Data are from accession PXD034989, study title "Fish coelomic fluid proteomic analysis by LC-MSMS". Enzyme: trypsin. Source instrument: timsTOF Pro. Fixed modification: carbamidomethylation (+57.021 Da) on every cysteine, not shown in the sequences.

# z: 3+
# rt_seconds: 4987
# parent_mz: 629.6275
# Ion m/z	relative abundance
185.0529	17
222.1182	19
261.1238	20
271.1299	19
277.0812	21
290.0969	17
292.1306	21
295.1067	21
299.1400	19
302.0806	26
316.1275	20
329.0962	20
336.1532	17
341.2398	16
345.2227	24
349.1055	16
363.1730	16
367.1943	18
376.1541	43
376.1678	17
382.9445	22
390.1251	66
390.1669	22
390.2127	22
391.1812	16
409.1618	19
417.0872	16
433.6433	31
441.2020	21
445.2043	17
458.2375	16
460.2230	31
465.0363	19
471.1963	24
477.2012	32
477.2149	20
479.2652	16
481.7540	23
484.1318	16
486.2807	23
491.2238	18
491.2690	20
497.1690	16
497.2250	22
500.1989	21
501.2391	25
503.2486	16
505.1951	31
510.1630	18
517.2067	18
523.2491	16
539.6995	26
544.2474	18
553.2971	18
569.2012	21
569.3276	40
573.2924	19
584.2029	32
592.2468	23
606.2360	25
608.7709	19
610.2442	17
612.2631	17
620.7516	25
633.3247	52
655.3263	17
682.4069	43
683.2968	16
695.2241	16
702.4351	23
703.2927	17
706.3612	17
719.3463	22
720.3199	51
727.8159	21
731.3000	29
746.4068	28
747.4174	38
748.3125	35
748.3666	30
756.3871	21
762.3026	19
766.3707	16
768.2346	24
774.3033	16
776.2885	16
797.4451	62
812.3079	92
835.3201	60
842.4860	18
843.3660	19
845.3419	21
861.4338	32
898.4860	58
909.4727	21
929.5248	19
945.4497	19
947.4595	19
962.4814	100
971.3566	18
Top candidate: DLM[+15.9949]FSDSITDLM[+15.9949]ELPK
Reliability: 90%
Alternatives: nothing close
PTMs: oxidation on M3 and oxidation on M12
Chemical formula: C81H131N17O30S2
Theoretical neutral mass: 1885.8689 Da
Error: -4.4 ppm
Intensity explained: 22%
Bonds covered: 6 of 15
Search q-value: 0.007
Annotation: 633.3247 y5, 746.4068 y6, 861.4338 y7, 962.4814 y8, 376.1541 b3, 812.3079 b7, 569.3276 y5-CH4SO, 682.4069 y6-CH4SO, 898.4860 y8-CH4SO, 945.4497 y8-NH3, 573.2924 y10-NH3²⁺, 748.3125 b7-CH4SO